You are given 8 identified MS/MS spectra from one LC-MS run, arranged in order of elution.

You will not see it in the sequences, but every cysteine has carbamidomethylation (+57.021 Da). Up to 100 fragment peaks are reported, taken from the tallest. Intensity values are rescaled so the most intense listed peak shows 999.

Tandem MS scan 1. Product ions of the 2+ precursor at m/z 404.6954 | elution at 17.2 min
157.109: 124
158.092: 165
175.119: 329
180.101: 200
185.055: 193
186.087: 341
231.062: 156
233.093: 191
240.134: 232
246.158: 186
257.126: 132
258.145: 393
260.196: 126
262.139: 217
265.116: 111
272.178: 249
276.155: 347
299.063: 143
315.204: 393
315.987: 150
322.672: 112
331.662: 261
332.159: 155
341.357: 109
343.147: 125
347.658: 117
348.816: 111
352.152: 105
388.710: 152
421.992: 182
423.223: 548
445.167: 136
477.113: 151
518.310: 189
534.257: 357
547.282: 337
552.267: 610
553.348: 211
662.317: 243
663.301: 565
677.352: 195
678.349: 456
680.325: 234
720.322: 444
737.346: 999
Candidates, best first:
#1 AGQEFEK, 99%
Modifications: none | Error: -0.0 ppm | Share of listed intensity explained: 49% | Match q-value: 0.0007 | Neutral mass: 807.376 Da
Peaks accounted for:
737.346  y6
552.267  y4
663.301  y5-NH3
423.223  y3
720.322  y6-NH3
258.145  y2-H2O
534.257  y4-H2O
276.155  y2
186.087  internal GQ
331.662  y5-H2O²⁺
662.317  y5-H2O
680.325  y5
158.092  internal GQ-CO
257.126  b3

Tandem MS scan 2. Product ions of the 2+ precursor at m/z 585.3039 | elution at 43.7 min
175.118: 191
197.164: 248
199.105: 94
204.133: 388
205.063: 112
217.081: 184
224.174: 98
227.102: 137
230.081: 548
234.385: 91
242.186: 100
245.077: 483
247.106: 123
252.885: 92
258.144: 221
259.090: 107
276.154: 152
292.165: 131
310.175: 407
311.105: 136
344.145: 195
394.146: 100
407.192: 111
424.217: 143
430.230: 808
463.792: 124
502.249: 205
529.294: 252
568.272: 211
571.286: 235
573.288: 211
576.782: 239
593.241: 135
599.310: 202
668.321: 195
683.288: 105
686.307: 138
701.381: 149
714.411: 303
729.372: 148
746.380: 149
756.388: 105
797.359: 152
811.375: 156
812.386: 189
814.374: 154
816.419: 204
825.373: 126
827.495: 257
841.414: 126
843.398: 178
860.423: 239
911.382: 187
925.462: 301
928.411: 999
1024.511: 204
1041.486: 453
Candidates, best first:
#1 KINQDFNYK, 99%
Modifications: none | Error: +4.8 ppm | Share of listed intensity explained: 33% | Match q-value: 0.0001 | Neutral mass: 1168.593 Da
Peaks accounted for:
928.411  y7
1041.486  y8
310.175  y2
576.782  prec-NH3²⁺
860.423  b7
571.286  y4
599.310  b5
911.382  y7-NH3
843.398  b7-NH3
814.374  y6
746.380  b6
424.217  y3
686.307  y5
292.165  y2-H2O
407.192  y3-NH3
242.186  b2
224.174  b2-H2O

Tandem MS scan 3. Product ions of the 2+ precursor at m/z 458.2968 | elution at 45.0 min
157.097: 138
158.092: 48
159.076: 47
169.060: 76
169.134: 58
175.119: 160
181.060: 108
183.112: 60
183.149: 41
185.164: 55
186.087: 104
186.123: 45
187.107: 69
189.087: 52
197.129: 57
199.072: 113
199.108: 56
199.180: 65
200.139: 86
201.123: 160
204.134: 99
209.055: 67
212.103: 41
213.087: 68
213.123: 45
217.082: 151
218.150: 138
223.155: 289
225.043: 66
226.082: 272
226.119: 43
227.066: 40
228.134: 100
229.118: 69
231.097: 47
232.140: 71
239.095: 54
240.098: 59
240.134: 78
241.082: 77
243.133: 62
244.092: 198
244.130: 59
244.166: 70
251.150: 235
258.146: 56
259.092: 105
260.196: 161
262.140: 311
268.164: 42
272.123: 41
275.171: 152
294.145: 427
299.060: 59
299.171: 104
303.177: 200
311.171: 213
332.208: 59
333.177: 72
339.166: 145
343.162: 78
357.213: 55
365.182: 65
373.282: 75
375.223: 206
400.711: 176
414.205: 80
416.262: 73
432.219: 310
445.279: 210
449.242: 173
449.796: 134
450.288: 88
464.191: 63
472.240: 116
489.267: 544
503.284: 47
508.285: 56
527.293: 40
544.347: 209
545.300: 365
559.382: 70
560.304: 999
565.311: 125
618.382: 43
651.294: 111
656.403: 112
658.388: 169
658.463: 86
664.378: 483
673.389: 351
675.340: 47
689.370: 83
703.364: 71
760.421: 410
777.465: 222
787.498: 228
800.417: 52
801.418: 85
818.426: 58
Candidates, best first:
#1 KEVSVLLK, 90%
Modifications: none | Error: -1.1 ppm | Share of listed intensity explained: 7% | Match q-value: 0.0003 | Neutral mass: 914.579 Da
Peaks accounted for:
787.498  y7
260.196  y2
656.403  b6
658.463  y6
240.134  b2-H2O
373.282  y3
559.382  y5
258.146  b2
357.213  b3
Probably mixed in: GVSEVGIAGK, charge 2, m/z 458.76; its peaks: b2 157.097, y2 204.134, b3 244.130, y3 275.171, y5 445.279, b5 472.240, y6 544.347, y7 673.389, y8 760.421

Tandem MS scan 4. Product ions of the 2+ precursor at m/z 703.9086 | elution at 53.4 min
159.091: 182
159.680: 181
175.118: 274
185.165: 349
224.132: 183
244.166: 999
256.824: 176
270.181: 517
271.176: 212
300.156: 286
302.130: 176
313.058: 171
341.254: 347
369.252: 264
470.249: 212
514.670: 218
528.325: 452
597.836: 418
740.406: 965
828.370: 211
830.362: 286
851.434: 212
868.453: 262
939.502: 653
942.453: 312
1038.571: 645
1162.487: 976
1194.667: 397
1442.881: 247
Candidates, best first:
#1 VIGVVAQPDKPAGR, 99%
Modifications: none | Error: -1.1 ppm | Share of listed intensity explained: 55% | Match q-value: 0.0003 | Neutral mass: 1405.803 Da
Peaks accounted for:
740.406  y7
939.502  y9
1038.571  y10
270.181  b3
528.325  y5
597.836  y12²⁺
1194.667  y12
185.165  a2
341.254  a4
175.118  y1
369.252  b4
868.453  y8
851.434  y8-NH3
470.249  y9²⁺

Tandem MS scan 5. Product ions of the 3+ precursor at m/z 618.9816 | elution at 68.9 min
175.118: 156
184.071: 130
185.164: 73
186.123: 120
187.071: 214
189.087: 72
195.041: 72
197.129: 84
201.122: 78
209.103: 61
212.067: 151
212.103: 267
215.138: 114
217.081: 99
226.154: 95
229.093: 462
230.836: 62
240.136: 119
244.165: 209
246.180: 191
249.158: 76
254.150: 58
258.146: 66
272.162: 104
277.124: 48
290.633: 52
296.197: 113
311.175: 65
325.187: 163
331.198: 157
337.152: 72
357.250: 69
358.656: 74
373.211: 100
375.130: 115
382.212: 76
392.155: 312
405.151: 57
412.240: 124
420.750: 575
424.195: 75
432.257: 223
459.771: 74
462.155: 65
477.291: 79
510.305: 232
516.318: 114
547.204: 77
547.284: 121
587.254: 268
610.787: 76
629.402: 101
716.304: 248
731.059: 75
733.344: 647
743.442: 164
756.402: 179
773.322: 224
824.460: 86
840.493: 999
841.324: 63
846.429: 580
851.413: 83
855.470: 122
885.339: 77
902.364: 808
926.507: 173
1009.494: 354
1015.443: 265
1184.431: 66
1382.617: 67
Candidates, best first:
#1 HATNYEGEIPNLGKPSK, 98%
Modifications: none | Error: -2.3 ppm | Share of listed intensity explained: 40% | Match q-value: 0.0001 | Neutral mass: 1853.923 Da
Peaks accounted for:
840.493  y8
902.364  b8
420.750  y8²⁺
587.254  b5
1015.443  b9
716.304  b6
510.305  internal PNLGK
773.322  b7
743.442  y7
325.187  internal IPN
331.198  y3
412.240  y8-NH3²⁺
516.318  y5
629.402  y6
477.291  y9²⁺
885.339  b8-NH3
382.212  internal PNLG
424.195  b4
358.656  b6²⁺
209.103  b2

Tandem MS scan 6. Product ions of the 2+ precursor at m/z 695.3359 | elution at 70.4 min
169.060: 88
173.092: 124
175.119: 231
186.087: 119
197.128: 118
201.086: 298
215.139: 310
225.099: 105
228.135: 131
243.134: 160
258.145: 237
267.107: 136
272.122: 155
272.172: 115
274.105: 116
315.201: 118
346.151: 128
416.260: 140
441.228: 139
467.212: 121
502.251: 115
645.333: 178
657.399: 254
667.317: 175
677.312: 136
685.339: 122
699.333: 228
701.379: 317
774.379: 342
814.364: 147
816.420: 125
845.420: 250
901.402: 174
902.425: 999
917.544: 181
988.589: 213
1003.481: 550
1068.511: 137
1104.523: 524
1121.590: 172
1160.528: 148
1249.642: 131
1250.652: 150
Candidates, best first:
#1 DGITTGAENDLQR, 99%
Modifications: none | Error: +2.9 ppm | Share of listed intensity explained: 50% | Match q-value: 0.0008 | Neutral mass: 1388.657 Da
Peaks accounted for:
902.425  y8
1003.481  y9
1104.523  y10
774.379  y6
215.139  internal IT
201.086  internal AE
845.420  y7
258.145  a3
175.119  y1
645.333  y5
416.260  y3
173.092  internal AE-CO
197.128  internal IT-H2O
502.251  y9²⁺

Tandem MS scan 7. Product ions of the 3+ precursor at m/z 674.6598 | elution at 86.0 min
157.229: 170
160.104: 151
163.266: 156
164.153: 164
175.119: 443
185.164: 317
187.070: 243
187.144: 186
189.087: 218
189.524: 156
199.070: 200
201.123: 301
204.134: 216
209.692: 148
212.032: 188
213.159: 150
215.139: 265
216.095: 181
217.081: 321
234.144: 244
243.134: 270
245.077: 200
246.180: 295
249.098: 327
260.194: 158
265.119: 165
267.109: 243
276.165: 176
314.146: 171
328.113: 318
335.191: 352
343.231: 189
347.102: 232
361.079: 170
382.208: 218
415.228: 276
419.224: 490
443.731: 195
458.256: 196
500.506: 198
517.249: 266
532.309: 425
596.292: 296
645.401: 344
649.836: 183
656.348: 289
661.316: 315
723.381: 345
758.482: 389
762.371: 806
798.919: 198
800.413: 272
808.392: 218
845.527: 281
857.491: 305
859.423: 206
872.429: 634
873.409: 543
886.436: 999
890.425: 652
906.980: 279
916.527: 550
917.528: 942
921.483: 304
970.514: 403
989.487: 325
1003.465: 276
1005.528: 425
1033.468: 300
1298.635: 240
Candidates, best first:
#1 GVLHTTGGYM(+15.99)VQTYYTSK, 90%
Modifications: oxidation on M10 | Error: +0.6 ppm | Share of listed intensity explained: 29% | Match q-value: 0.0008 | Neutral mass: 2020.958 Da
Peaks accounted for:
886.436  b9
762.371  y6
890.425  y7
872.429  y7-H2O
873.409  y7-NH3
335.191  y3
723.381  b8
989.487  y8
661.316  y5
1033.468  b10
517.249  b10²⁺
234.144  y2
443.731  b9²⁺
216.095  internal TGG

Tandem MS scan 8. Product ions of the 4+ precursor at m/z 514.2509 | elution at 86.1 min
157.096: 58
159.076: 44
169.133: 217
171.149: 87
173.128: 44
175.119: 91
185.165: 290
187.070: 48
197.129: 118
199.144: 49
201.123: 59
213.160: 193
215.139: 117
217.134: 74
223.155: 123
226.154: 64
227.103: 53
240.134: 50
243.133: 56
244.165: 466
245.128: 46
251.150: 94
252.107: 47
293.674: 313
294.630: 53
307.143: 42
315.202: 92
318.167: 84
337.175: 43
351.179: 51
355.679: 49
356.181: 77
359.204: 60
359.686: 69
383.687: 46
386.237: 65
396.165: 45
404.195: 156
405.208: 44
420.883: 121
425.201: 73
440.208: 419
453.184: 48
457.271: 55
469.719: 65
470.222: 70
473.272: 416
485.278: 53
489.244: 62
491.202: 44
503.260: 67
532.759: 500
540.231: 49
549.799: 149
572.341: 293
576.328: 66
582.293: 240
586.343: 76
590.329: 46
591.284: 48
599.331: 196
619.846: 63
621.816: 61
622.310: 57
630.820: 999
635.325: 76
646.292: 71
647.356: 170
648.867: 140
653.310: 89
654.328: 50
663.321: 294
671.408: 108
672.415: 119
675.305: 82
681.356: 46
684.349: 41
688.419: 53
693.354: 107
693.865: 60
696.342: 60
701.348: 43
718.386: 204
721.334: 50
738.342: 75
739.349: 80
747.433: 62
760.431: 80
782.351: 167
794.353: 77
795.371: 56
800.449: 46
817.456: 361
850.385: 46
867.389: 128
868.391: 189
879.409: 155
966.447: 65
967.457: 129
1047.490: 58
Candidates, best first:
#1 GSHNGPLMPVSFEDARPSR, 99%
Modifications: none | Error: -2.7 ppm | Share of listed intensity explained: 28% | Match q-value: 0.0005 | Neutral mass: 2052.974 Da
Peaks accounted for:
630.820  y11²⁺
532.759  y9²⁺
293.674  y5²⁺
663.321  b7
582.293  y10²⁺
420.883  y11³⁺
175.119  y1
586.343  y5
635.325  a7
646.292  b7-NH3
489.244  y8²⁺
621.816  y11-H2O²⁺
359.204  y3
696.342  y12²⁺
1047.490  y9-NH3
622.310  y11-NH3²⁺
453.184  b5
396.165  b4
684.349  y6-NH3
Probably mixed in: FKEEGFEVVSAAPK, charge 3, m/z 513.27; its peaks: y2 244.165, y3 315.202, y4 386.237, y5 473.272, y6 572.341, y7 671.408, b6 738.342, y8 800.449, b7 867.389

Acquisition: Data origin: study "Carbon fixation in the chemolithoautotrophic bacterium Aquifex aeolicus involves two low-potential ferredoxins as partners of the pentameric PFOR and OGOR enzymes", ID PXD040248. The origin of the sample is Aquifex aeolicus. The sample: strain: VF5; material: cells; medium: SME mineral medium with thiosulfate under H2/CO2; time: late exponential phase; extract: total protein extract (5% SDS), S-Trap digestion. Digestion: trypsin. Fragmentation by HCD; spectra measured on Q Exactive.